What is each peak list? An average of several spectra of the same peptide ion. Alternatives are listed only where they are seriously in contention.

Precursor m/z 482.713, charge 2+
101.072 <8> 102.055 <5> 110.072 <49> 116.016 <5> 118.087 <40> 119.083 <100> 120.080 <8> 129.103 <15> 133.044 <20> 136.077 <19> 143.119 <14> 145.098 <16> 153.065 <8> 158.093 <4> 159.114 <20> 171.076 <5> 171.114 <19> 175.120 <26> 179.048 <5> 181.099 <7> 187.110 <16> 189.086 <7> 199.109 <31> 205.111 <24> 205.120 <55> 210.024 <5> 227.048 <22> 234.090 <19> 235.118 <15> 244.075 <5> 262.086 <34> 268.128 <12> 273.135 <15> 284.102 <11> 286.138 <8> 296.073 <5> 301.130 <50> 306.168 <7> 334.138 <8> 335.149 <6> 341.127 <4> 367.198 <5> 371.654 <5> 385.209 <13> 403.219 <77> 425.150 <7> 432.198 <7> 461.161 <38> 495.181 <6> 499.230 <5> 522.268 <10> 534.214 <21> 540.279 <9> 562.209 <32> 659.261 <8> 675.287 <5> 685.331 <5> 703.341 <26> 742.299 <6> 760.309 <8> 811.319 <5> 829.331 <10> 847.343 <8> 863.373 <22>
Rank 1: TC(cam)YHPTSV
Match probability: 99%
Modifications: carbamidomethylation on C2
Monoisotopic mass: 963.4120 Da
Cleavages seen: 7 of 7
Residues the ladder does not order: none
Peaks accounted for: y1 = 118.09; y2 = 205.12; y3 = 306.17; y4 = 403.22; y5 = 540.28; y6 = 703.34; y7 = 863.37; b2 = 262.09; b3 = 425.15; b4 = 562.21; b5 = 659.26; b6 = 760.31; b7 = 847.34; y2-H2O = 187.11; y4-H2O = 385.21; y5-H2O = 522.27; y6-H2O = 685.33; b2-H2O = 244.08; b6-H2O = 742.30; b6-H2O^2 = 371.65; b7-H2O = 829.33; a2 = 234.09; a4 = 534.21; TS-H2O internal = 171.08; PT-CO internal = 171.11; PT-H2O internal = 181.10; TS internal = 189.09; PT internal = 199.11; HP internal = 235.12; PTS-H2O internal = 268.13; YH-CO internal = 273.14; PTS internal = 286.14; YH internal = 301.13; C(cam)YH internal = 461.16; YHPT internal = 499.23; imm. H = 110.07; imm. C(cam) = 133.04; imm. Y = 136.08

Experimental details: The sample was taken from Homo sapiens. Spectra were acquired by HCD fragmentation.